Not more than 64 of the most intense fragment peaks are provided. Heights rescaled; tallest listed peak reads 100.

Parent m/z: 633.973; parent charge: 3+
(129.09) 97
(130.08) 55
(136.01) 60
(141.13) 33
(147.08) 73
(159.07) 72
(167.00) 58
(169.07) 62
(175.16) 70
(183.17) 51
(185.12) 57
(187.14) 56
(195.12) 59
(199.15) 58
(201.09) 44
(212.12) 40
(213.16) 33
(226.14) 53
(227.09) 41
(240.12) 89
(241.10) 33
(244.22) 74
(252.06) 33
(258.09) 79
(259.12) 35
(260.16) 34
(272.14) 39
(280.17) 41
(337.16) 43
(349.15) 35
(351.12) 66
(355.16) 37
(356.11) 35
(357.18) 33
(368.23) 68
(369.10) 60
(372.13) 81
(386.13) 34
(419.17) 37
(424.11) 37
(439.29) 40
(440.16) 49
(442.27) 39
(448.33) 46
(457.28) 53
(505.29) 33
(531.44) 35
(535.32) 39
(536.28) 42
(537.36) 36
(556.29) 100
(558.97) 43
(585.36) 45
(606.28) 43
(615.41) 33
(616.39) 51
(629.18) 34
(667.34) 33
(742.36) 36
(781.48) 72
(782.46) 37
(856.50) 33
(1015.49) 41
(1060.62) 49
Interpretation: EQQAWVIS(+79.97)PPQPSPQK
Assignment confidence: 95%
Modified residues: phosphorylation on S8; Theoretical neutral mass: 1898.8928 Da; Share of listed intensity explained: 23%; Cleavages seen: 8 of 15; Protein: Calmodulin-regulated spectrin-associated protein 2 (Camsap2, Q8C1B1); Position in protein: 898-913; Measured neutral mass: 1898.897 Da; Residues whose order the peaks leave open: E1-Q2, W5-V6, I7-P9, P10-Q11, P12-S13, P14-Q15
Peak assignments: y1 = 147.08 | y3 = 372.13 | y5 = 556.29 | y7 = 781.48 | b2 = 258.09 | b3 = 386.13 | b4 = 457.28 | b6 = 742.36 | y1-H2O = 129.09 | Imm-W = 159.07 | y7+i = 782.46

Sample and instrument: Material from Mus musculus was analysed. Mass spectrometer: Orbitrap Fusion Lumos. Fragment masses are of low resolution, good to about 0.5 m/z.